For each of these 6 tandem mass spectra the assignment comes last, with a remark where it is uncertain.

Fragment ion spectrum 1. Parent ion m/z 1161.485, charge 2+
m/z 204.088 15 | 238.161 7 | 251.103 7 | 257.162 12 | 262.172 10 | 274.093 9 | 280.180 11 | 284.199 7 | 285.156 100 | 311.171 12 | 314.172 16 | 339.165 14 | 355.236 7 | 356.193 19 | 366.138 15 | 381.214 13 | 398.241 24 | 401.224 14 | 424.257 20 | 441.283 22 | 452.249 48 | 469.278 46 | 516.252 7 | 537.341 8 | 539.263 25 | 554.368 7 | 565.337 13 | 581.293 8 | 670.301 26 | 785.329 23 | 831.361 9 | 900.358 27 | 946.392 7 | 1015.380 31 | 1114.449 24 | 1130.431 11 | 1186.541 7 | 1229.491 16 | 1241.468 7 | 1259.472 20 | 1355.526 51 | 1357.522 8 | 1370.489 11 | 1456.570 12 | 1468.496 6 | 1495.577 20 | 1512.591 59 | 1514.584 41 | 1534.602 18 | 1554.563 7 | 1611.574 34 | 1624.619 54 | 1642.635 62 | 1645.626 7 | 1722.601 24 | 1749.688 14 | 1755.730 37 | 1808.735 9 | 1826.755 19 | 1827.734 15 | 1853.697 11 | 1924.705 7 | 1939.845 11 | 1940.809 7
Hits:
  NGILAIEGTGS[Phospho]DVDDDMSGDEK[Label:2H(4)] (highly likely)
Taxon: Homo sapiens
Precursor neutral mass: 2320.955 Da
Annotation:
m/z 204.088 15 unknown | 238.161 7 unknown | 251.103 7 unknown | 257.162 12 a3 | 262.172 10 y2-H2O | 274.093 9 unknown | 280.180 11 y2 | 284.199 7 int. GIL | 285.156 100 b3 | 311.171 12 unknown | 314.172 16 int. AIE | 339.165 14 unknown | 355.236 7 int. GILA | 356.193 19 unknown | 366.138 15 unknown | 381.214 13 b4-NH3 | 398.241 24 b4 | 401.224 14 unknown | 424.257 20 unknown | 441.283 22 a5 | 452.249 48 b5-NH3 | 469.278 46 b5 | 516.252 7 unknown | 537.341 8 unknown | 539.263 25 y5 | 554.368 7 unknown | 565.337 13 b6-NH3 | 581.293 8 unknown | 670.301 26 y6 | 785.329 23 y7 | 831.361 9 unknown | 900.358 27 y8 | 946.392 7 unknown | 1015.380 31 y9 | 1114.449 24 y10 | 1130.431 11 unknown | 1186.541 7 unknown | 1229.491 16 y11 | 1241.468 7 unknown | 1259.472 20 unknown | 1355.526 51 y13-H3PO4 | 1357.522 8 unknown | 1370.489 11 unknown | 1456.570 12 y14-H3PO4 | 1468.496 6 unknown | 1495.577 20 unknown | 1512.591 59 unknown | 1514.584 41 unknown | 1534.602 18 unknown | 1554.563 7 y14 | 1611.574 34 y15 | 1624.619 54 unknown | 1642.635 62 y16-H3PO4 | 1645.626 7 unknown | 1722.601 24 y16-H2O | 1749.688 14 unknown | 1755.730 37 y17-H3PO4 | 1808.735 9 unknown | 1826.755 19 y18-H3PO4 | 1827.734 15 unknown | 1853.697 11 y17 | 1924.705 7 y18 | 1939.845 11 y19-H3PO4 | 1940.809 7 unknown

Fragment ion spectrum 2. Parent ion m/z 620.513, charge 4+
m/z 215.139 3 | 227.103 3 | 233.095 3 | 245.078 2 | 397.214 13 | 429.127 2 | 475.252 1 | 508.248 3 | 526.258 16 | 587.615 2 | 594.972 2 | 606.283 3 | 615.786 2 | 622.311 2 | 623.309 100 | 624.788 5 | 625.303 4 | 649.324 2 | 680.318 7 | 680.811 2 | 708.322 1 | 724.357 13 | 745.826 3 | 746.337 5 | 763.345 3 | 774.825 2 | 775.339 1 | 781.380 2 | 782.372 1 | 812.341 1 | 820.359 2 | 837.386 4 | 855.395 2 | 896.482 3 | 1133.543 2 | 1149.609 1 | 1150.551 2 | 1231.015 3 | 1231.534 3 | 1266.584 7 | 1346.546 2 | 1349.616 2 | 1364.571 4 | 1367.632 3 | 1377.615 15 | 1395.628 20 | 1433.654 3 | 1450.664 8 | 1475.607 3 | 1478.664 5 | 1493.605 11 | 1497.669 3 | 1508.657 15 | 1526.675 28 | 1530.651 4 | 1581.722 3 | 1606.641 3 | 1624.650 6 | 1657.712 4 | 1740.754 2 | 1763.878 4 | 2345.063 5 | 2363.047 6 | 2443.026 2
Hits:
  ELDR[Label:13C(6)]EDK[Label:2H(4)]AS[Phospho]DDEMMTPESER[Label:13C(6)] (highly likely)
Taxon: Homo sapiens
Precursor neutral mass: 2478.023 Da
Annotation:
m/z 215.139 3 a2 | 227.103 3 int. PE | 233.095 3 int. MT | 245.078 2 int. ED | 397.214 13 y3 | 429.127 2 unknown | 475.252 1 b8-H2O 2+ | 508.248 3 y4-H2O | 526.258 16 y4 | 587.615 2 unknown | 594.972 2 unknown | 606.283 3 y5-NH3 | 615.786 2 unknown | 622.311 2 unknown | 623.309 100 y5 | 624.788 5 unknown | 625.303 4 unknown | 649.324 2 b5 | 680.318 7 unknown | 680.811 2 unknown | 708.322 1 unknown | 724.357 13 y6 | 745.826 3 unknown | 746.337 5 b6-H2O | 763.345 3 unknown | 774.825 2 unknown | 775.339 1 unknown | 781.380 2 unknown | 782.372 1 unknown | 812.341 1 unknown | 820.359 2 unknown | 837.386 4 y7-H2O | 855.395 2 y7 | 896.482 3 b7 | 1133.543 2 unknown | 1149.609 1 unknown | 1150.551 2 unknown | 1231.015 3 unknown | 1231.534 3 b10-H2O | 1266.584 7 b11-H3PO4 | 1346.546 2 b11-H2O | 1349.616 2 unknown | 1364.571 4 b11 | 1367.632 3 unknown | 1377.615 15 unknown | 1395.628 20 b12-H3PO4 | 1433.654 3 unknown | 1450.664 8 unknown | 1475.607 3 b12-H2O | 1478.664 5 unknown | 1493.605 11 b12 | 1497.669 3 unknown | 1508.657 15 unknown | 1526.675 28 b13-H3PO4 | 1530.651 4 unknown | 1581.722 3 unknown | 1606.641 3 b13-H2O | 1624.650 6 b13 | 1657.712 4 b14-H3PO4 | 1740.754 2 unknown | 1763.878 4 unknown | 2345.063 5 unknown | 2363.047 6 unknown | 2443.026 2 unknown

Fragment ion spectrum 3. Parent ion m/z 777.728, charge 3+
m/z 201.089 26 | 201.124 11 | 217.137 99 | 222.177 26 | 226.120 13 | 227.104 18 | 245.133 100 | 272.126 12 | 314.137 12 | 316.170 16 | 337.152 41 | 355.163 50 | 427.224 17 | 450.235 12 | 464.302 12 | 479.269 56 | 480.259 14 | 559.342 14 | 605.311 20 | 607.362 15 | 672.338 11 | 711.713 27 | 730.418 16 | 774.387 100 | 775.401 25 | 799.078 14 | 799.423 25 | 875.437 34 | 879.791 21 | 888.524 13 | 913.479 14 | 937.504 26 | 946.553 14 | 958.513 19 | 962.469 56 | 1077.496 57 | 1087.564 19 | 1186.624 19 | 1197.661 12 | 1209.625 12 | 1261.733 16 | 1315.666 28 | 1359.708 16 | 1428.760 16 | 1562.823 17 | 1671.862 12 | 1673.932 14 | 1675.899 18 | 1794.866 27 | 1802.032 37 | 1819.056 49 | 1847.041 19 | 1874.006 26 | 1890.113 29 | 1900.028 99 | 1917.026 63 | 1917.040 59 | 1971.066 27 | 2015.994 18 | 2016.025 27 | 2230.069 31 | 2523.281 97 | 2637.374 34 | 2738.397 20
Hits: not identified
Precursor neutral mass: 2330.162 Da

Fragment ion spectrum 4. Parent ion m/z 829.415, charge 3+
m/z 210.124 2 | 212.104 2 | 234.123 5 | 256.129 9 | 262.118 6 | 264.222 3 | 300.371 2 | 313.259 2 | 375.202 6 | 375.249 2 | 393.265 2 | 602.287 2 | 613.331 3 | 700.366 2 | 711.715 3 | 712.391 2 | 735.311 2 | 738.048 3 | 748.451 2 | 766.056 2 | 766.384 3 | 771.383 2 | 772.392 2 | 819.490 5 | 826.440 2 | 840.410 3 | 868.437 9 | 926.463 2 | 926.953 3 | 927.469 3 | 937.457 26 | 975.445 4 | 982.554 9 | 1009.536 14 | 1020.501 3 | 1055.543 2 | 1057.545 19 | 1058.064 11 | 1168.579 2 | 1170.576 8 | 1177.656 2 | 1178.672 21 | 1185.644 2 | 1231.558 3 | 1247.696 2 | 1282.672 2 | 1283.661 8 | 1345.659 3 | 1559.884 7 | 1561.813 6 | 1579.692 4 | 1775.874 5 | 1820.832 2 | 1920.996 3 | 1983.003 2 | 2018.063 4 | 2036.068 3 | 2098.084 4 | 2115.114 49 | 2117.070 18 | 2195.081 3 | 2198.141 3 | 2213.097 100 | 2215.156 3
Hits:
  ATTPPNQGR[Label:13C(6)]PDS[Phospho]PVYANLQELK[Label:2H(4)] (highly likely)
Taxon: Homo sapiens
Precursor neutral mass: 2485.223 Da
Annotation:
m/z 210.124 2 unknown | 212.104 2 int. PN | 234.123 5 unknown | 256.129 9 b3-H2O | 262.118 6 unknown | 264.222 3 y2 | 300.371 2 unknown | 313.259 2 unknown | 375.202 6 unknown | 375.249 2 unknown | 393.265 2 y3 | 602.287 2 unknown | 613.331 3 unknown | 700.366 2 unknown | 711.715 3 unknown | 712.391 2 unknown | 735.311 2 unknown | 738.048 3 unknown | 748.451 2 y6 | 766.056 2 unknown | 766.384 3 unknown | 771.383 2 unknown | 772.392 2 unknown | 819.490 5 y7 | 826.440 2 unknown | 840.410 3 unknown | 868.437 9 unknown | 926.463 2 unknown | 926.953 3 unknown | 927.469 3 unknown | 937.457 26 unknown | 975.445 4 unknown | 982.554 9 y8 | 1009.536 14 unknown | 1020.501 3 unknown | 1055.543 2 unknown | 1057.545 19 unknown | 1058.064 11 y19-H3PO4 2+ | 1168.579 2 unknown | 1170.576 8 unknown | 1177.656 2 unknown | 1178.672 21 y10 | 1185.644 2 unknown | 1231.558 3 unknown | 1247.696 2 y11-H3PO4 | 1282.672 2 unknown | 1283.661 8 unknown | 1345.659 3 y11 | 1559.884 7 unknown | 1561.813 6 unknown | 1579.692 4 unknown | 1775.874 5 unknown | 1820.832 2 unknown | 1920.996 3 unknown | 1983.003 2 unknown | 2018.063 4 y18-H3PO4 | 2036.068 3 unknown | 2098.084 4 unknown | 2115.114 49 y19-H3PO4 | 2117.070 18 unknown | 2195.081 3 y19-H2O | 2198.141 3 unknown | 2213.097 100 y19 | 2215.156 3 unknown

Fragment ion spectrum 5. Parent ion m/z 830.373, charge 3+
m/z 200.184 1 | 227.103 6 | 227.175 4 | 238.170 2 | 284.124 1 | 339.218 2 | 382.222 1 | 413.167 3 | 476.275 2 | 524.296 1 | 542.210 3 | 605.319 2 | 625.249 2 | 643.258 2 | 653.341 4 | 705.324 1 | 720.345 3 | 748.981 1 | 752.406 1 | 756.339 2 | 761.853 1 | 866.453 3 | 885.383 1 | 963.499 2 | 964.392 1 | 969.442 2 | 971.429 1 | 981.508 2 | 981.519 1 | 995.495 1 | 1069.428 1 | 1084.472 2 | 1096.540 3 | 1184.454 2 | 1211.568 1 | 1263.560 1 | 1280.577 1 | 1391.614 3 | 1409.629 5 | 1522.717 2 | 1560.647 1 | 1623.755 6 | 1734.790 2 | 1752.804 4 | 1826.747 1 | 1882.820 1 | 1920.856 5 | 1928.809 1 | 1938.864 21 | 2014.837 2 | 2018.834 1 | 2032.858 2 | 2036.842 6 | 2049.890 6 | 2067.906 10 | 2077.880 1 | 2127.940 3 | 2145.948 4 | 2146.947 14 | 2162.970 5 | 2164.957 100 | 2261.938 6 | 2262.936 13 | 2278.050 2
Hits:
  LLPEGEETLES[Phospho]DDEK[Label:2H(4)]DEHTSK[Label:2H(4)] (almost certain)
Taxon: Homo sapiens
Precursor neutral mass: 2488.097 Da
Annotation:
m/z 200.184 1 unknown | 227.103 6 int. PE | 227.175 4 b2 | 238.170 2 y2 | 284.124 1 int. PEG | 339.218 2 y3 | 382.222 1 unknown | 413.167 3 int. PEGE | 476.275 2 y4 | 524.296 1 unknown | 542.210 3 int. PEGEE | 605.319 2 y5 | 625.249 2 unknown | 643.258 2 int. PEGEET | 653.341 4 unknown | 705.324 1 unknown | 720.345 3 y6 | 748.981 1 unknown | 752.406 1 unknown | 756.339 2 unknown | 761.853 1 y13-H3PO4 2+ | 866.453 3 unknown | 885.383 1 b15 2+ | 963.499 2 y8-H2O | 964.392 1 unknown | 969.442 2 unknown | 971.429 1 unknown | 981.508 2 y8 | 981.519 1 unknown | 995.495 1 unknown | 1069.428 1 unknown | 1084.472 2 unknown | 1096.540 3 y9 | 1184.454 2 unknown | 1211.568 1 y10 | 1263.560 1 unknown | 1280.577 1 y11-H3PO4 | 1391.614 3 unknown | 1409.629 5 y12-H3PO4 | 1522.717 2 y13-H3PO4 | 1560.647 1 unknown | 1623.755 6 y14-H3PO4 | 1734.790 2 unknown | 1752.804 4 y15-H3PO4 | 1826.747 1 unknown | 1882.820 1 unknown | 1920.856 5 unknown | 1928.809 1 unknown | 1938.864 21 y17-H3PO4 | 2014.837 2 unknown | 2018.834 1 y17-H2O | 2032.858 2 unknown | 2036.842 6 y17 | 2049.890 6 unknown | 2067.906 10 y18-H3PO4 | 2077.880 1 unknown | 2127.940 3 unknown | 2145.948 4 unknown | 2146.947 14 unknown | 2162.970 5 unknown | 2164.957 100 y19-H3PO4 | 2261.938 6 unknown | 2262.936 13 y19 | 2278.050 2 y20-H3PO4

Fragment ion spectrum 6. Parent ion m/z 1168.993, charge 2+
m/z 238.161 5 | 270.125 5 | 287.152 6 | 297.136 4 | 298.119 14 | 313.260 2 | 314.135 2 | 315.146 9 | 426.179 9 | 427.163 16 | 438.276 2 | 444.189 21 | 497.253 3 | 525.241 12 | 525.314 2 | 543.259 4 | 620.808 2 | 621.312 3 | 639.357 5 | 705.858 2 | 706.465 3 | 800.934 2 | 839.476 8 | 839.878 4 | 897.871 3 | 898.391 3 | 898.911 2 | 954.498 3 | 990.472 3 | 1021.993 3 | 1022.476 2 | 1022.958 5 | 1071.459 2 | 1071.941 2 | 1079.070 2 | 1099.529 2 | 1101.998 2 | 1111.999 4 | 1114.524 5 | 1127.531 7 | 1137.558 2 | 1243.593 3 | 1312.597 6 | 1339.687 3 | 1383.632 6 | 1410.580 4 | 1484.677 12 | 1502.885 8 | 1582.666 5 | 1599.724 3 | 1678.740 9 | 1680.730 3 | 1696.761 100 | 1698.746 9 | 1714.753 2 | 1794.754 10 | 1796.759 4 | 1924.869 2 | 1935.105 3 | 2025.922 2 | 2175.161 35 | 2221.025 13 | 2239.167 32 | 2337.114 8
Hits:
  QWEVPDTAS[Phospho]EC[Carbamidomethyl]DSLNSSIGR[Label:13C(6)] (almost certain)
Taxon: Homo sapiens
Precursor neutral mass: 2335.971 Da
Annotation:
m/z 238.161 5 y2 | 270.125 5 unknown | 287.152 6 a2 | 297.136 4 b2-H2O | 298.119 14 b2-NH3 | 313.260 2 unknown | 314.135 2 int. PDT | 315.146 9 b2 | 426.179 9 b3-H2O | 427.163 16 b3-NH3 | 438.276 2 y4 | 444.189 21 b3 | 497.253 3 unknown | 525.241 12 b4-H2O | 525.314 2 y5 | 543.259 4 b4 | 620.808 2 unknown | 621.312 3 unknown | 639.357 5 y6 | 705.858 2 unknown | 706.465 3 unknown | 800.934 2 unknown | 839.476 8 y8 | 839.878 4 unknown | 897.871 3 y16 2+ | 898.391 3 unknown | 898.911 2 unknown | 954.498 3 y9 | 990.472 3 unknown | 1021.993 3 unknown | 1022.476 2 unknown | 1022.958 5 unknown | 1071.459 2 unknown | 1071.941 2 unknown | 1079.070 2 unknown | 1099.529 2 unknown | 1101.998 2 unknown | 1111.999 4 unknown | 1114.524 5 y10 | 1127.531 7 unknown | 1137.558 2 unknown | 1243.593 3 unknown | 1312.597 6 y12-H3PO4 | 1339.687 3 unknown | 1383.632 6 y13-H3PO4 | 1410.580 4 y12 | 1484.677 12 y14-H3PO4 | 1502.885 8 unknown | 1582.666 5 y14 | 1599.724 3 y15-H3PO4 | 1678.740 9 unknown | 1680.730 3 unknown | 1696.761 100 y16-H3PO4 | 1698.746 9 unknown | 1714.753 2 unknown | 1794.754 10 y16 | 1796.759 4 unknown | 1924.869 2 y18-H3PO4 | 1935.105 3 unknown | 2025.922 2 unknown | 2175.161 35 unknown | 2221.025 13 unknown | 2239.167 32 unknown | 2337.114 8 unknown

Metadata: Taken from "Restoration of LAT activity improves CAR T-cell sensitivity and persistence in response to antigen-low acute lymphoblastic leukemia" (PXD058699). Sample origin: Homo sapiens. SDS/TCEP lysis, SP3 digestion with Lys-C/trypsin, TiO2 then Fe-NTA phosphopeptide enrichment, high-pH C18 fractionation into 12 concatenated fractions; SILAC (light/medium/heavy) analysed on Q Exactive HF-X. The enzyme used for digestion was trypsin. Instrument = Q Exactive HF-X. The peak lists were processed by MaxQuant, which moves fragments of known charge to their 1+ m/z.